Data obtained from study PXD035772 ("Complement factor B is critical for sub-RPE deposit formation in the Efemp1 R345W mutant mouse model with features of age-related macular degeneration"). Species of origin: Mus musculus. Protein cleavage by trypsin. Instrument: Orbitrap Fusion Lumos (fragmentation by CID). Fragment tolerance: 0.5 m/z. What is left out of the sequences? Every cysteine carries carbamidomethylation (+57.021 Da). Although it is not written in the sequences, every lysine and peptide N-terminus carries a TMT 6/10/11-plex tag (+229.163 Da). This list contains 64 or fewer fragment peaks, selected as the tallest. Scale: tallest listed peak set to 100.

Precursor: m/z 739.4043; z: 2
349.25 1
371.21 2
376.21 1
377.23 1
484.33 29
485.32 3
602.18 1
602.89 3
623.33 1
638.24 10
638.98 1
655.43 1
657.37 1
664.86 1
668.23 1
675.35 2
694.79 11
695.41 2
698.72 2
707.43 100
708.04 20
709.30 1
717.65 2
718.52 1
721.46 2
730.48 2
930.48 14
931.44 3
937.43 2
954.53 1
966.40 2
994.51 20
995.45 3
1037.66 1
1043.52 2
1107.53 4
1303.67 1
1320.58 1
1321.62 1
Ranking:
1. FM(+15.99)VQQDIPVR - firm
Elemental formula: C63[13C]4H109N16[15N]O18S; Error: -1.4 ppm; Share of listed intensity explained: 27%; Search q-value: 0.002; Protein: Alpha-2-macroglobulin-P (A2m, Q6GQT1); Protein positions: 1431-1440; Species: Mus musculus; Cleavage: one end was not made by the enzyme; Residues the ladder does not order: M2-D6, P8-V9
Peak identities: a1 = 349.25 | y3 = 371.21 | b1 = 377.23 | y4 = 484.33 | y4 isotope = 485.32 | precursor-18(2+) = 730.48 | y8-17 = 937.43 | b6 = 994.51 | b6 isotope = 995.45 | b7 = 1107.53 | b9 = 1303.67